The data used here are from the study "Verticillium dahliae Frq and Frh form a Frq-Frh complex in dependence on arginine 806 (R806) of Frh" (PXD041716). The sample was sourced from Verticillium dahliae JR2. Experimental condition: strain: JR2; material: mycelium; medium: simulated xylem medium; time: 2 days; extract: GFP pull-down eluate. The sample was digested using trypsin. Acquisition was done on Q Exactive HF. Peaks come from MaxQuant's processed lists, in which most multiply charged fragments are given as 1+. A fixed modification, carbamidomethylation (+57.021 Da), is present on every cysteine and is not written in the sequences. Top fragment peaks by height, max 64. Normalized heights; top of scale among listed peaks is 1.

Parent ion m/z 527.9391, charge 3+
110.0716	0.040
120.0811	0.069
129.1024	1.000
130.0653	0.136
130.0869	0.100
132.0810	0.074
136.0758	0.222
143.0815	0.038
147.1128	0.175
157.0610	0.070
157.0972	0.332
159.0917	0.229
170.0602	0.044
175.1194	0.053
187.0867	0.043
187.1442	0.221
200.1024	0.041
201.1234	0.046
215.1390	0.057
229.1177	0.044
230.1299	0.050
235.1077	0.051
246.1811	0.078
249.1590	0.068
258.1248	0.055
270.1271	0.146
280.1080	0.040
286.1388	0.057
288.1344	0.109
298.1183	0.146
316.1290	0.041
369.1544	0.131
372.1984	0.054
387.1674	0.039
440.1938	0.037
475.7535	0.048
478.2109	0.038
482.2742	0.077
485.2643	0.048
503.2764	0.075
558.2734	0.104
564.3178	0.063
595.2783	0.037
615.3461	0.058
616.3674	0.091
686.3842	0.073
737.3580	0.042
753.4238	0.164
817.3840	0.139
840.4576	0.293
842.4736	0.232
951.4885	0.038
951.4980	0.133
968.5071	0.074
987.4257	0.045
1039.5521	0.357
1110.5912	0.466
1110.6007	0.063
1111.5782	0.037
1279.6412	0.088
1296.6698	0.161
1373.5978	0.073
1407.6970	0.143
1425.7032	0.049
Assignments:
* 147.1128 = y1
* 246.1811 = y2
* 616.3674 = y5
* 753.4238 = y6
* 840.4576 = y7
* 968.5071 = y8
* 1039.5521 = y9
* 1110.5912 = y10
* 1296.6698 = y11
* 1425.7032 = y12
* 157.0972 = b2
* 286.1388 = b3
* 130.0869 = y1-NH3
* 951.4885 = y8-NH3
* 475.7535 = y8-H2O++
* 1279.6412 = y11-NH3
* 1407.6970 = y12-H2O
* 129.1024 = a2
* 143.0815 = internal AA
* 200.1024 = internal AQ
* 201.1234 = internal VE-CO
* 229.1177 = internal VE
* 230.1299 = internal WA-CO
* 258.1248 = internal WA
* 288.1344 = internal EW-CO
* 298.1183 = internal EW-H2O
* 316.1290 = internal EW
* 369.1544 = internal EWA-H2O
* 387.1674 = internal EWA
* 110.0716 = immonium H
* 159.0917 = immonium W
Plausible peptides:
1) GVEWAAQSHLEQVK, very high
Precursor error: +0.5 ppm; Explained intensity: 63%; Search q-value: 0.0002; From protein: Cerevisin (BJF96_g5295, L7W2D0); Protein positions: 268-281